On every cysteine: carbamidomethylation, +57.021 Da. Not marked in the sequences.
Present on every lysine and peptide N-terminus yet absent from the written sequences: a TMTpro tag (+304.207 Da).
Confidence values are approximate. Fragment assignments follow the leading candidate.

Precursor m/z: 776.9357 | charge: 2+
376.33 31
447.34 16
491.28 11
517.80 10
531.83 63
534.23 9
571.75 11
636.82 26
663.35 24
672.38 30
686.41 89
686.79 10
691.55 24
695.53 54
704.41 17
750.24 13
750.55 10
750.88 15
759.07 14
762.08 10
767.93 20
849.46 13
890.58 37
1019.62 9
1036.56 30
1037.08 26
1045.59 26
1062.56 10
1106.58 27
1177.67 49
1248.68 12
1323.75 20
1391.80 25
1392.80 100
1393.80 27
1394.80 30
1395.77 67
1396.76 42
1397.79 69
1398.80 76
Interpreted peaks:
491.28 y4
704.41 y6 +GR
890.58 y8 +SV
1019.62 y9 +E
1106.58 y10 +S
1177.67 y11 +A
376.33 b1 +A
447.34 b2 +A
534.23 b3 +S
663.35 b4 +E
750.55 b5 +S
849.46 b6 +V
1062.56 b8 +GR
531.83 b8^2+
686.41 b11^2+ +PIV
1045.59 b8-NH3
767.93 precursor-H2O^2+
Suggested sequence: AASESVGRPIVY
Probability correct: 99%
Modifications: only the fixed ones
Monoisotopic mass: 1551.8581 Da
Precursor error: -0.8 ppm
Share of listed intensity explained: 38%
Cleavages seen: 8 of 11
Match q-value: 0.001
Protein's organism: Streptomyces formicae
Neutral mass: 1551.857 Da
Specificity: one end was not made by the enzyme
Order not fixed by the main ion series: G7-R8, P9-V11

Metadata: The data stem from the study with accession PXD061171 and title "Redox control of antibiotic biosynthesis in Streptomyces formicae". Sample species: Streptomyces formicae. Conditions of this sample: material: whole-cell biomass; medium: SFM agar; time: 5 days growth. Peptides were generated by digestion with trypsin. How were the spectra acquired? On Orbitrap Eclipse, using CID. Fragment tolerance: 0.5 m/z.